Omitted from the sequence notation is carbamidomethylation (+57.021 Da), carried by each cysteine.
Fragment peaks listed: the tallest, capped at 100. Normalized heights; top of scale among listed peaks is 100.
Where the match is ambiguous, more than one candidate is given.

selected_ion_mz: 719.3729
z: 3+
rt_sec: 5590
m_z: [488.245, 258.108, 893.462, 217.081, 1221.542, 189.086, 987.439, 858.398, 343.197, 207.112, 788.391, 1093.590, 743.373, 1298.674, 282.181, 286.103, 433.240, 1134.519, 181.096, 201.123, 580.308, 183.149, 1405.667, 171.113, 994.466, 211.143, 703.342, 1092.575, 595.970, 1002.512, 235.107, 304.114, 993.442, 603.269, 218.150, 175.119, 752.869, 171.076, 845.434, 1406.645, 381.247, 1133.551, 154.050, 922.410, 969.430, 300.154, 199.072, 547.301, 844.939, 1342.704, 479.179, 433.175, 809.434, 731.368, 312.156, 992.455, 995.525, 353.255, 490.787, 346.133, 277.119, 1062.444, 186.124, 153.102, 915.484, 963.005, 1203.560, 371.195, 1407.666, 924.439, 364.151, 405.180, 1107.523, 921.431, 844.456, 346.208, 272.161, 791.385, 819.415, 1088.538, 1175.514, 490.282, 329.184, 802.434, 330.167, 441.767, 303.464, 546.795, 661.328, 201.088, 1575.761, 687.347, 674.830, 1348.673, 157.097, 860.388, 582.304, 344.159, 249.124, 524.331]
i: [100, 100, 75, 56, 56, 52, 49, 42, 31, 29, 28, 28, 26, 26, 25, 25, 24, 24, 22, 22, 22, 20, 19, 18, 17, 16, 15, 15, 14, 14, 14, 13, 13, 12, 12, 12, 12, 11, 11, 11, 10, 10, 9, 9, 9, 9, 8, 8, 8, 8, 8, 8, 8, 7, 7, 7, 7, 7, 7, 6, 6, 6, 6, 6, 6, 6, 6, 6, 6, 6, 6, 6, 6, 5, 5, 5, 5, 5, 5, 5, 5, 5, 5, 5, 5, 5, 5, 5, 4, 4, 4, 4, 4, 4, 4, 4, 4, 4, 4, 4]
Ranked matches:
- AADIPLAVGSQMSALKDPSER (confidence 99%)
Calculated monoisotopic mass: 2155.0943 Da; Precursor mass error: +1.2 ppm; Backbone bonds with an ion: 15 of 20; Source protein: Isopentenyl-diphosphate delta-isomerase (fni, A0ABN3ZF24); Protein's organism: Bacillus atrophaeus; Neutral mass: 2155.097 Da; Stretches of unproven order: A1-D3, S10-Q11, P18-E20
Ions assigned:
- y(1), 175.119
- y(4), 488.245
- y(5), 603.269
- y(6), 731.368
- y(7), 844.456
- y(8), 915.484
- y(9), 1002.512
- y(10), 1133.551
- y(12), 1348.673
- y(12)++, 674.830
- y(13), 1405.667
- y(13)++, 703.342
- y(14)++, 752.869
- y(15), 1575.761
- y(15)++, 788.391
- y(16)++, 844.939
- y(17)++, 893.462
- b(3), 258.108
- b(4), 371.195
- a(4), 343.197
- internal SAL, 272.161
- internal PLA, 282.181
- internal ADI, 300.154
- internal PLAV, 381.247
- y(16)++ M+1, 845.434

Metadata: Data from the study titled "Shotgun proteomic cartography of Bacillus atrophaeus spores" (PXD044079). Organism(s): Bacillus atrophaeus ATCC 9372. Experimental condition: strain: ATCC 9372; material: spores; extract: SDS-PAGE single band, trypsin digest. Protein digestion was performed with trypsin. The instrument used was Q Exactive HF.